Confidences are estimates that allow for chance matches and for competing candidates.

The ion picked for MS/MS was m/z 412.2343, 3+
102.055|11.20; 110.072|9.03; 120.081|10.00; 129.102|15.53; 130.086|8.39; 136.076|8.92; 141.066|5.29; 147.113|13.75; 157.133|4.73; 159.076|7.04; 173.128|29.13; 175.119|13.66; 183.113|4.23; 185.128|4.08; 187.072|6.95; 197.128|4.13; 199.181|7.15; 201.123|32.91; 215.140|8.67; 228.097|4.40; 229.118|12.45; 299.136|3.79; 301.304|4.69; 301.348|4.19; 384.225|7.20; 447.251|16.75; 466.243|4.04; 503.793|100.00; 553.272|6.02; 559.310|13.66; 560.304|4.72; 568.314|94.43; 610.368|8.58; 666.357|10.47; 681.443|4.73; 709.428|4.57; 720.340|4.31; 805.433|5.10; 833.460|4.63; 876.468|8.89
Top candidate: VELARLSYQR (confidence 99%)
Molecular formula: C54H91N17O16
Intensity explained: 65%
Bond coverage: 7 of 9
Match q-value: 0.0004
Organism: Mus musculus
Residues whose order the peaks leave open: A4-R5, Y8-Q9
Labelled peaks:
175.12 y1
466.24 y3
553.27 y4
666.36 y5
447.25 y7^2
503.79 y8^2
568.31 y9^2
229.12 b2
805.43 y6-NH3
876.47 y7-NH3
559.31 y9-H2O^2
201.12 a2
157.13 internal LA-CO
185.13 internal LA
102.06 immonium E
136.08 immonium Y

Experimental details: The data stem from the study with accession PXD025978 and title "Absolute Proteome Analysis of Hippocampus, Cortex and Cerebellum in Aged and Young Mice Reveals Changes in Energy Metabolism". The sample was prepared from Mus musculus. The peptides come from proteins digested with trypsin. These are HCD spectra acquired on Q Exactive HF.